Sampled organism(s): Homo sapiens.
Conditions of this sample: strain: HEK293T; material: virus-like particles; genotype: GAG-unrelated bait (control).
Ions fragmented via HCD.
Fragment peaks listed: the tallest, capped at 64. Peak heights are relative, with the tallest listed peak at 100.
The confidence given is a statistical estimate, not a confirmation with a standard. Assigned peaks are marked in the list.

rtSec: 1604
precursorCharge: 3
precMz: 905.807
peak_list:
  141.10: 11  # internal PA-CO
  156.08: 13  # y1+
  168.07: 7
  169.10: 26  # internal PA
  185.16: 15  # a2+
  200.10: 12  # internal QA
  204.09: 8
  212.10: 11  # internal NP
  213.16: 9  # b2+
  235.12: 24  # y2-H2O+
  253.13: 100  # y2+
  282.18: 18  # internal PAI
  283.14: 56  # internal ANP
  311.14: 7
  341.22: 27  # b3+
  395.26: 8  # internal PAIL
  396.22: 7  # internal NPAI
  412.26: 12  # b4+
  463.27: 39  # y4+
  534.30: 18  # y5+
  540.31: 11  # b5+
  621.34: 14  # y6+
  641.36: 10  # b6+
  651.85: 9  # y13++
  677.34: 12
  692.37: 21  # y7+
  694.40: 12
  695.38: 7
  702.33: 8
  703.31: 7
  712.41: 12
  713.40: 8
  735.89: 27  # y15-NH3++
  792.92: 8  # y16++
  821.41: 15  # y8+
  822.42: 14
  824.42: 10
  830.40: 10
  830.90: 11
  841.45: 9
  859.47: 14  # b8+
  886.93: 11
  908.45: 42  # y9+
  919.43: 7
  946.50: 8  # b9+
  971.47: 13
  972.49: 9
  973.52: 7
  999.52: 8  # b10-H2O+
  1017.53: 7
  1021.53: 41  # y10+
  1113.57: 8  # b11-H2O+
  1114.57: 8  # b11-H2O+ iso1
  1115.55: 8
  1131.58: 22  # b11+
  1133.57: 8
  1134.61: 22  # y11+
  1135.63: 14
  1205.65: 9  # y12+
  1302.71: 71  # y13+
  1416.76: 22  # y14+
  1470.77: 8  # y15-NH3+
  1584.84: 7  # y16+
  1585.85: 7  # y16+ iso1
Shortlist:
1. VIQAQTAFSANPANPAILSEASAPIPH, 99%
Elemental formula: C121H191N33O38
Monoisotopic mass: 2714.4028 Da
Intensity explained: 78%
Backbone bonds with an ion: 21 of 26
Source protein: Syntenin-1 (SDCBP, O00560)
Protein positions: 15-41
Organism: Homo sapiens
Order not fixed by the main ion series: V1-I2, A7-F8, A10-N11, P12-A13, P24-I25